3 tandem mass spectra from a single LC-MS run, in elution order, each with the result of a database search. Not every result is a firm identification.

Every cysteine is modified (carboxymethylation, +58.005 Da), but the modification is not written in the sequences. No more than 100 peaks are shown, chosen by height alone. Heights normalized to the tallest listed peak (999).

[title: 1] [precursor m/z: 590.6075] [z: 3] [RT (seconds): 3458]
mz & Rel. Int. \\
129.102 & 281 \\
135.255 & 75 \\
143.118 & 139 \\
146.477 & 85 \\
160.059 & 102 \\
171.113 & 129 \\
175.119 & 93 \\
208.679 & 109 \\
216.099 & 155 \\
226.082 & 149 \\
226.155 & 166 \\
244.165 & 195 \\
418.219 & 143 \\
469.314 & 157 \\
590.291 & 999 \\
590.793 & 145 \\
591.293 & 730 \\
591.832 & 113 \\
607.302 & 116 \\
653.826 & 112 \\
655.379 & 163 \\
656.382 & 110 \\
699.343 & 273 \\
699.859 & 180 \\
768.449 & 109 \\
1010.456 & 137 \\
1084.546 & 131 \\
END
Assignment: no peptide assigned

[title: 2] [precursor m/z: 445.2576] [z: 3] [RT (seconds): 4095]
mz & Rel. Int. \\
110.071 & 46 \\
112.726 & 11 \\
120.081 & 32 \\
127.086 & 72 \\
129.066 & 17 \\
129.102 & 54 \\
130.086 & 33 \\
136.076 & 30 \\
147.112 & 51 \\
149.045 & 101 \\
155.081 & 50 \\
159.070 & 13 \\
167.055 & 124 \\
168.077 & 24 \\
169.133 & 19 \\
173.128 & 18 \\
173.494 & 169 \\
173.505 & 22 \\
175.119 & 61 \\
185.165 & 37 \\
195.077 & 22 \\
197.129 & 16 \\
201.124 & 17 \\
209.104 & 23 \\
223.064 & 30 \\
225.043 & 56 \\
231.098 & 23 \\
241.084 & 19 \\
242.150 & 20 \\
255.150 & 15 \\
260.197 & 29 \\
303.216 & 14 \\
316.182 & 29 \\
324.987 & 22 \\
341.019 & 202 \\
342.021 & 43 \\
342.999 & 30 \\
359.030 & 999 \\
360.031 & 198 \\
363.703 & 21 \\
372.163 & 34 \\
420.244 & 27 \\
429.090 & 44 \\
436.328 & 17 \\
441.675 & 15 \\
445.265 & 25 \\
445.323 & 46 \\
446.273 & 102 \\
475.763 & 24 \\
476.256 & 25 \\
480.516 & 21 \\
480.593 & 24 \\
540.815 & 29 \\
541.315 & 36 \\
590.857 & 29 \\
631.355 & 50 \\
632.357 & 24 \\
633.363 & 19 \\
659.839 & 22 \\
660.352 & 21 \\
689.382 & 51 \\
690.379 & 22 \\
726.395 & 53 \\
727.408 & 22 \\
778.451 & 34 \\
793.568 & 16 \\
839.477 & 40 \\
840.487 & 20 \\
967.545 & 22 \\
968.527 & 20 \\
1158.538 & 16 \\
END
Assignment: unassigned

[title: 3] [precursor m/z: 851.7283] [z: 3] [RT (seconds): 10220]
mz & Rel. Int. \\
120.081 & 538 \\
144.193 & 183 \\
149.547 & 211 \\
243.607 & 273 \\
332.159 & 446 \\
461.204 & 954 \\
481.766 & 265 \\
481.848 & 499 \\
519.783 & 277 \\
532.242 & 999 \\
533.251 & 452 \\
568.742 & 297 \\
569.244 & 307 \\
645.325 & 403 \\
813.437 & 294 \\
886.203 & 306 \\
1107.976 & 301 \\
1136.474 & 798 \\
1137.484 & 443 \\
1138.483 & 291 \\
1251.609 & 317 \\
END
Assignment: (+27.99)-GVFEAIVDQSPFVPEETM(+15.99)EEQK
Est. probability: 40%
Identified fragments: Imm-F (120.08), b3 (332.16), b4 (461.20), b5 (532.24), y9²⁺ (568.74), y9²⁺+i (569.24), b6 (645.33), y9 (1136.47), y9+i (1137.48), y9+2i (1138.48)

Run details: The sample originates from Homo sapiens. Experimental condition: material: immortalized podocytes, streptavidin pulldown. The enzyme used for digestion was trypsin. Instrument for these spectra: Orbitrap Fusion.